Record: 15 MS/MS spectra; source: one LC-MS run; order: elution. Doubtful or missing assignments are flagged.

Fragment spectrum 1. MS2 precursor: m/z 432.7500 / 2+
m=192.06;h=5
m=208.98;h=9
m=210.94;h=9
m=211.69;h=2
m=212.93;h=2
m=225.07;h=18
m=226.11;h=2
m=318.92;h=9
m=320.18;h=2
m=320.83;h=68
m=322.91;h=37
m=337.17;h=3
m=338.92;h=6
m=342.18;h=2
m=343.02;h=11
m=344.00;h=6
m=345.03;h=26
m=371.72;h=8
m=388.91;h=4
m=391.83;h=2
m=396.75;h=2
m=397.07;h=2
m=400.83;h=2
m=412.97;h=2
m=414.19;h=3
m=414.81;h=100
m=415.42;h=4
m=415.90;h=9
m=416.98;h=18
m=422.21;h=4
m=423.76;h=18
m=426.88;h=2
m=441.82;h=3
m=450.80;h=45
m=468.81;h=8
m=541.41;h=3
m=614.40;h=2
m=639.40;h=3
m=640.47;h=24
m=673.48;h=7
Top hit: no peptide assigned

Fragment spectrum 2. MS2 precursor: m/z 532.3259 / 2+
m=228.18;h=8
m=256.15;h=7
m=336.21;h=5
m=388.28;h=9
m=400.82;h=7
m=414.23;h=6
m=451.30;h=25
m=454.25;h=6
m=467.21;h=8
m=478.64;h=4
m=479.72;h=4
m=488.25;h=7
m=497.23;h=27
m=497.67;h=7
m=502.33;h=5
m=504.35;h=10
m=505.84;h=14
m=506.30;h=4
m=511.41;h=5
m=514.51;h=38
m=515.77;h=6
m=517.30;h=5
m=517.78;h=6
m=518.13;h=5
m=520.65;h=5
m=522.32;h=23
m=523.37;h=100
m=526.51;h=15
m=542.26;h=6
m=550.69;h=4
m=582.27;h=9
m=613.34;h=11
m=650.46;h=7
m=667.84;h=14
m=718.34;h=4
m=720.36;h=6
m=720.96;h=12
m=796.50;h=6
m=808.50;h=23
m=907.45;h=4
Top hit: unidentified

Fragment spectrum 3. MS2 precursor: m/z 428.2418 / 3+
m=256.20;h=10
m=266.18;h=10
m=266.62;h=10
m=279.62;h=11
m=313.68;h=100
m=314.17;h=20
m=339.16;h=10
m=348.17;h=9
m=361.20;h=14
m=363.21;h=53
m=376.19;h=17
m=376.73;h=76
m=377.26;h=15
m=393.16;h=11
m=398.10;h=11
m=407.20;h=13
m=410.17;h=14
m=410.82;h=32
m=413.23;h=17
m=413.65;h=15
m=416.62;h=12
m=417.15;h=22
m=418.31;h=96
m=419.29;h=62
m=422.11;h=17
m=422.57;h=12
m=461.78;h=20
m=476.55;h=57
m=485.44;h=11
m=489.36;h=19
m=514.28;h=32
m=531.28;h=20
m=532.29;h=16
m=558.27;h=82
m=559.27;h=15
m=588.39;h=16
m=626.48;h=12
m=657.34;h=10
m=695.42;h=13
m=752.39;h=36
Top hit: [TMTpro]-AGVSAMTVSR [50%]
Annotated peaks:
348.17 a1
361.20 y3
376.19 b1 or y7 2+
461.78 b7 2+
514.28 b3-H2O

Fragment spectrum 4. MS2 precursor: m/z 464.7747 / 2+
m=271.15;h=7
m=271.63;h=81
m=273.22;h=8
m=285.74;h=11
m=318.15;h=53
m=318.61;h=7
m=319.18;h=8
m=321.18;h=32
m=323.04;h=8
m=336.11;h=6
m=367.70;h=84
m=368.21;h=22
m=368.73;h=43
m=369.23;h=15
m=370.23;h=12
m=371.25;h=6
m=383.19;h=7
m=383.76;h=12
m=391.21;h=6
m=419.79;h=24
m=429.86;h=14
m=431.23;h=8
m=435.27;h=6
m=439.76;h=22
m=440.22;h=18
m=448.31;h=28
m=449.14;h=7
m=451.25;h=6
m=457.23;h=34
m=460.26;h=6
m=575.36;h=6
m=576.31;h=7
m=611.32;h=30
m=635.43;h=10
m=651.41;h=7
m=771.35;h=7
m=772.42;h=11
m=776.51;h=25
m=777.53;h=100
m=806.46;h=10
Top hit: unassigned

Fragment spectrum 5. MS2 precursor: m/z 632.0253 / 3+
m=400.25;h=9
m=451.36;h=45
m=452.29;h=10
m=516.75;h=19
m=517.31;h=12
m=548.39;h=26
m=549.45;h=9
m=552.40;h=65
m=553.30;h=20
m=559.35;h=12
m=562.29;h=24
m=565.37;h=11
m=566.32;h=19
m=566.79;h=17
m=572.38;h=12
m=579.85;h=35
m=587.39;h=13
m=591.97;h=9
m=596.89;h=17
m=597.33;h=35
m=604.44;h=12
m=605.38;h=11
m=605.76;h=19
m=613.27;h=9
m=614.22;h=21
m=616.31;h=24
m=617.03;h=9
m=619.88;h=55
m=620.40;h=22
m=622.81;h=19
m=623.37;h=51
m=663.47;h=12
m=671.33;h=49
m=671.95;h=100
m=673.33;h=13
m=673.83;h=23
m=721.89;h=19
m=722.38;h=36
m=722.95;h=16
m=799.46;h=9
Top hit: no confident match

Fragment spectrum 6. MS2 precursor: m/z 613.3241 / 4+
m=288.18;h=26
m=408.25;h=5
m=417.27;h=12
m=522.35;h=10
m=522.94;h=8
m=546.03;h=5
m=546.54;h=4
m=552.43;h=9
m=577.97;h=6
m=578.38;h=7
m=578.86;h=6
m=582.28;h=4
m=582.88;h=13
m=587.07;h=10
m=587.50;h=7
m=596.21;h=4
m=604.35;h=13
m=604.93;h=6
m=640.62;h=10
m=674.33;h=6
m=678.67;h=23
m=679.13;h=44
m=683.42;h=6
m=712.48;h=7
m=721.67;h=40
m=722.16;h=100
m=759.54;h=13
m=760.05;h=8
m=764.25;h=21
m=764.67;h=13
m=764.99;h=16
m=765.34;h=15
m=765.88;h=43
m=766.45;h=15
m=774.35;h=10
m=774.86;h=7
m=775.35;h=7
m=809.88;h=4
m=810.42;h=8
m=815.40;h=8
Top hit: unknown

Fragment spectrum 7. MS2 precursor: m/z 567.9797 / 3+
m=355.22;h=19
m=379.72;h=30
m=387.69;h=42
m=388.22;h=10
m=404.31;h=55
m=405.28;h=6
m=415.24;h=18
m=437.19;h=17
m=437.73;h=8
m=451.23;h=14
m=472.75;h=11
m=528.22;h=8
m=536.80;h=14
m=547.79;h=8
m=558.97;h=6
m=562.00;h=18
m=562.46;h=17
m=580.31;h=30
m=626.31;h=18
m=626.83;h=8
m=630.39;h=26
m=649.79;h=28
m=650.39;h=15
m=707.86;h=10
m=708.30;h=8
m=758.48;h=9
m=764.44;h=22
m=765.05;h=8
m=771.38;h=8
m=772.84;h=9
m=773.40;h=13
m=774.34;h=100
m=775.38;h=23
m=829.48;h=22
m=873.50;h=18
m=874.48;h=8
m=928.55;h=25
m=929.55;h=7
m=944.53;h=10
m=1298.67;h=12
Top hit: [TMTpro]-GHFGVAAEFGHIR [30%]
Annotated peaks:
379.72 y6 2+
415.24 y7 2+
437.19 b6 2+
451.23 y8 2+
472.75 b7 2+
528.22 b8-H2O 2+
562.00 parent-H2O 3+
630.39 b10-H2O 2+
707.86 b11 2+
758.48 y6
764.44 b12 2+
829.48 y7
873.50 b6
874.48 b6 isotope
944.53 b7

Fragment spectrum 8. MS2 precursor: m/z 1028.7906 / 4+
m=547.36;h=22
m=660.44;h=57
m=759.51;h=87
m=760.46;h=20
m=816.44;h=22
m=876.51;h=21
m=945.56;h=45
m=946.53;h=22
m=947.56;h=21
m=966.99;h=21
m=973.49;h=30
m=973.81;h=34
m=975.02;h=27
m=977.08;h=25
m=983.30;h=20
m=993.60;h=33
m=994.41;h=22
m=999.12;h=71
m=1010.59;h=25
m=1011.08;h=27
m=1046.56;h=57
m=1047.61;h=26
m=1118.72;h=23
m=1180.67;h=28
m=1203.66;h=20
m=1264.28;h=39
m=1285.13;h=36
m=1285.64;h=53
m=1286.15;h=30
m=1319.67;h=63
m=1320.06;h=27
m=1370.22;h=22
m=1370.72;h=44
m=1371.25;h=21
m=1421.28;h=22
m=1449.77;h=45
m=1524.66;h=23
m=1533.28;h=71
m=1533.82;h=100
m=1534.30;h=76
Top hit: unidentified

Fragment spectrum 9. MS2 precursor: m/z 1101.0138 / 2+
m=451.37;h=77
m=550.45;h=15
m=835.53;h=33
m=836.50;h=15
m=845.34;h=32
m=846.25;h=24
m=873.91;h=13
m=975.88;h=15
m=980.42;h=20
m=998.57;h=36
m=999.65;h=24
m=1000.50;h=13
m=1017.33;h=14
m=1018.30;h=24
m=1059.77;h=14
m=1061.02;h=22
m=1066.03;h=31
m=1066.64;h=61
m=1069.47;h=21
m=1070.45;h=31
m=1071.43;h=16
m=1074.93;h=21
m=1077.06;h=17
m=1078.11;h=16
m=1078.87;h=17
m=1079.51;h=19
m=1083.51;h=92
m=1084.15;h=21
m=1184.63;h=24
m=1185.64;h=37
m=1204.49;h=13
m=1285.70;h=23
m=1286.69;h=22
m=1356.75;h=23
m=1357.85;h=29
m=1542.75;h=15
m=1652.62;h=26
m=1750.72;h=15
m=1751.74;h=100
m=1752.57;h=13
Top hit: no peptide assigned

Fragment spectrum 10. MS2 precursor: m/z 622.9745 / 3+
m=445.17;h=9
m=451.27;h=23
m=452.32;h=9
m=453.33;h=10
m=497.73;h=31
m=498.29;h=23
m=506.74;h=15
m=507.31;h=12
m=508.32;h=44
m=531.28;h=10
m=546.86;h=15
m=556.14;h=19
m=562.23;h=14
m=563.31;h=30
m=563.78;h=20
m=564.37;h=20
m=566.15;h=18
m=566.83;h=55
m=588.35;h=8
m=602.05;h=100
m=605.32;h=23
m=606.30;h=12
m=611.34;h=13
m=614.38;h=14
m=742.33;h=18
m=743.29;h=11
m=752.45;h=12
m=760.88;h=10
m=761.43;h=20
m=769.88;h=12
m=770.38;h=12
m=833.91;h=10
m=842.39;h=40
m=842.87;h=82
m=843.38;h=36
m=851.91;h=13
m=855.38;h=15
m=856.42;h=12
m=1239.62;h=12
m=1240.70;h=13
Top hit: no confident match

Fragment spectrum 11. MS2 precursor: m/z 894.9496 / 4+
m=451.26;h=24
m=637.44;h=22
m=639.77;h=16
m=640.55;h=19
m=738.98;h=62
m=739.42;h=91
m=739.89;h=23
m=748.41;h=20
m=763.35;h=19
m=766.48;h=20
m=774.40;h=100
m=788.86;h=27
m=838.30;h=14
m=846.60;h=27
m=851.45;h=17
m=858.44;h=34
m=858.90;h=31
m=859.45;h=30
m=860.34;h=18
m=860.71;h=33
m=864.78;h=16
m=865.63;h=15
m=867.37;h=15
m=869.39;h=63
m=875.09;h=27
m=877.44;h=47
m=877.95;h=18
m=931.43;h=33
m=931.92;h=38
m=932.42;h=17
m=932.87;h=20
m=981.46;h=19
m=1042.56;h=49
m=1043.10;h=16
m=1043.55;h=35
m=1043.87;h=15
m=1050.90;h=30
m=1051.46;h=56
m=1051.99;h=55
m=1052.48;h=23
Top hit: [TMTpro]-FNGSFNAPMSC[Carbamidomethyl]VVGGGDVPTPGSGTIEWK[TMTpro] [90%]
PTMs: a TMTpro tag on the N-terminus, carbamidomethylation on C11 and a TMTpro tag on K29 | Formula: C146[13C]14H244N36[15N]4O48S2 | Theoretical neutral mass: 3575.7674 Da | Share of listed intensity explained: 26% | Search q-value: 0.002 | Protein's organism: Streptomyces formicae
Annotated peaks:
451.26 y1
637.44 y2
738.98 y11 2+
748.41 y3-H2O
766.48 y3
877.95 b14-H2O 2+
931.92 y16 2+
981.46 y17 2+
1042.56 b7
1051.46 b18 2+

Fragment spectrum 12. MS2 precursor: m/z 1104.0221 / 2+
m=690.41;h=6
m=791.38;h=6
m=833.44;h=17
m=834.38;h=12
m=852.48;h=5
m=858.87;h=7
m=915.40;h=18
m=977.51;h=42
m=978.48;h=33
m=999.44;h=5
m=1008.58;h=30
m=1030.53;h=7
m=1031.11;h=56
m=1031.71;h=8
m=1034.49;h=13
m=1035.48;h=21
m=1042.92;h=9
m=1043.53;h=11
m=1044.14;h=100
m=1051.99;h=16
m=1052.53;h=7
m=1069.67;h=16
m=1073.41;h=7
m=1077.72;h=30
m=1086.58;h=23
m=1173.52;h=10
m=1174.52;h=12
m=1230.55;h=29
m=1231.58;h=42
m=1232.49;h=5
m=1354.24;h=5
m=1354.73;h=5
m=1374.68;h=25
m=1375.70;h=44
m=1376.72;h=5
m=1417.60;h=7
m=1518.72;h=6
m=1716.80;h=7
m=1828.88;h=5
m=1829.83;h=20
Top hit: unassigned

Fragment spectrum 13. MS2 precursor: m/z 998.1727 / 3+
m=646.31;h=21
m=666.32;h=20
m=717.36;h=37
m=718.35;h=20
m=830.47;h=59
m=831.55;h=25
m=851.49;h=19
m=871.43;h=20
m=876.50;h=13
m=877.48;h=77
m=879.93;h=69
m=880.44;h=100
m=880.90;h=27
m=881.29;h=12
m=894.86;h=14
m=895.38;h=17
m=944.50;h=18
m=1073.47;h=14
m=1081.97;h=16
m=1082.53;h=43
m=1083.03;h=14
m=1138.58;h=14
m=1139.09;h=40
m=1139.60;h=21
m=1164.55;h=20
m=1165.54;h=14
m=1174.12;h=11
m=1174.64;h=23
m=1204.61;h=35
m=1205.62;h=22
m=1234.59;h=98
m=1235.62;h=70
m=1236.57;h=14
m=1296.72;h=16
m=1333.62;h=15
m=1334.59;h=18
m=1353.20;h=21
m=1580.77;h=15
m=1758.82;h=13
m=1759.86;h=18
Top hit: no confident match

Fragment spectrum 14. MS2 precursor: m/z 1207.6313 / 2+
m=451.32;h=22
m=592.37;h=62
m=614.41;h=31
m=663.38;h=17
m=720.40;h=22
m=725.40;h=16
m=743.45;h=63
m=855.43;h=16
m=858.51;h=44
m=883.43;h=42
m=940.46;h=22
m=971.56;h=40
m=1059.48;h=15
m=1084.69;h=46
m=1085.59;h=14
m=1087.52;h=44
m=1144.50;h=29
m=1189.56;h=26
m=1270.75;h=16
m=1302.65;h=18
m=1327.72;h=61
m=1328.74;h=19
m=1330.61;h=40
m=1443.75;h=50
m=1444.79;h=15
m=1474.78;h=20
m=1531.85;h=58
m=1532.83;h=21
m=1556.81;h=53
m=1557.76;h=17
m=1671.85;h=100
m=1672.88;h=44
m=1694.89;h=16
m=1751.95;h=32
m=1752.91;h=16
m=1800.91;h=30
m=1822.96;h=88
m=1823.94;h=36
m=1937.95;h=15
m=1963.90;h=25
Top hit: no peptide assigned

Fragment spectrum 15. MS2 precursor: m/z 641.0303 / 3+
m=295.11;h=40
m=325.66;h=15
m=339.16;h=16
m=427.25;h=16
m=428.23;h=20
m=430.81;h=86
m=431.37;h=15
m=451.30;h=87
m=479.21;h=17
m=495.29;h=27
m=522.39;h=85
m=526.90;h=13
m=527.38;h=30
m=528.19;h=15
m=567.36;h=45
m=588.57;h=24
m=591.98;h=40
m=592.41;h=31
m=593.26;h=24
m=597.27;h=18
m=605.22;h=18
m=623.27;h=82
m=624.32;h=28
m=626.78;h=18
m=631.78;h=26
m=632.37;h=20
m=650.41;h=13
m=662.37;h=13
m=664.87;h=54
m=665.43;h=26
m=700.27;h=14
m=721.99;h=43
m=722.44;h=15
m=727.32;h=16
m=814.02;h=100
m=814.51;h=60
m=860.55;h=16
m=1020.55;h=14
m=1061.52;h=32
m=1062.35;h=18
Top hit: unassigned

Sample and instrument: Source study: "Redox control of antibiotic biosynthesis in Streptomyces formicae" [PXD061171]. Organism of origin: Streptomyces formicae. Experimental condition: material: whole-cell biomass; medium: SFM agar; time: 5 days growth. The protein sample was treated with trypsin for digestion. Acquisition: CID on Orbitrap Eclipse. Low-resolution MS/MS; allow 0.5 m/z on fragment masses.